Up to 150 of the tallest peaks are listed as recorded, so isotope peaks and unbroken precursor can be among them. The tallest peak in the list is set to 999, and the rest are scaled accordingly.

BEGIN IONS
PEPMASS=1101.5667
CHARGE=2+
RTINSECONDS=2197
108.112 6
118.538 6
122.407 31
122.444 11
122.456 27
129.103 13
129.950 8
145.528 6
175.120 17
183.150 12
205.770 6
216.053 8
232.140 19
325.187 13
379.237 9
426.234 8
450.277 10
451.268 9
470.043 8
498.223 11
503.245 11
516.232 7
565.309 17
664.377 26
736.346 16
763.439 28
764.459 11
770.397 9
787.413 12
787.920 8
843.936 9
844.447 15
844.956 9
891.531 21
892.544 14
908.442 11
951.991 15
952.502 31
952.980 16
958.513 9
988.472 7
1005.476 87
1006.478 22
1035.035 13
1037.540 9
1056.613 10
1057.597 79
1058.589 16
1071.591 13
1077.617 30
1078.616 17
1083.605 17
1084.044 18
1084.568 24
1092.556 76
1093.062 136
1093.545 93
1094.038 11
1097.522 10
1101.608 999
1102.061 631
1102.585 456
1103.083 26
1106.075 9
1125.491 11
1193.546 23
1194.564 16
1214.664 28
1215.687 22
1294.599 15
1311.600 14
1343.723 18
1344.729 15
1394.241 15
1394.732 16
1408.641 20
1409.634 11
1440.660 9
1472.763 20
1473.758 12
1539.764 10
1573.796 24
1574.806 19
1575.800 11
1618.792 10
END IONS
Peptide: EGISELTEEHWKVVNYLR
Conf.: 99%
Lower-ranked matches: none
Theoretical neutral mass: 2201.1117 Da
Precursor mass error: +3.3 ppm
Intensity explained: 17%
Bonds covered: 13 of 17
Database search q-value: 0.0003
From protein: tRNA 2-thiouridine synthesizing protein E (SAMN02745219_00880, A0A1M6DA88)
Residues: 37-54
Residues whose order the peaks leave open: E1-I3, S4-E5, Y16-L17
Fragment assignments: y1 175.120, y3 451.268, b5-H2O 498.223, b5 516.232, y4 565.309, y5 664.377, y6 763.439, y12²⁺ 787.413, y12²⁺ M+1 787.920, y13²⁺ 843.936, y7 891.531, y15²⁺ 951.991, y8 1077.617, y8 M+1 1078.616, prec-H2O²⁺ 1092.556, prec-NH3²⁺ 1093.062, b10 1125.491, y9 1214.664, b11 1311.600, y10 1343.723, y10 M+1 1344.729, y11 1472.763, y11 M+1 1473.758, y12 1573.796, y12 M+1 1574.806, y12 M+2 1575.800

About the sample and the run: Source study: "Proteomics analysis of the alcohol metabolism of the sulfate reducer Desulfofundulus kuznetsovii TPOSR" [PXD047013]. Biological source: Desulfofundulus sp. TPOSR. Sample details: strain: TPOSR (DSM 110707); genome: GCF_011393055.1; material: cells; treatment: lactate (20 mM) as electron donor; time: mid-exponential phase. The protein sample was treated with trypsin for digestion. Run on Orbitrap Exploris 480, fragmented with HCD.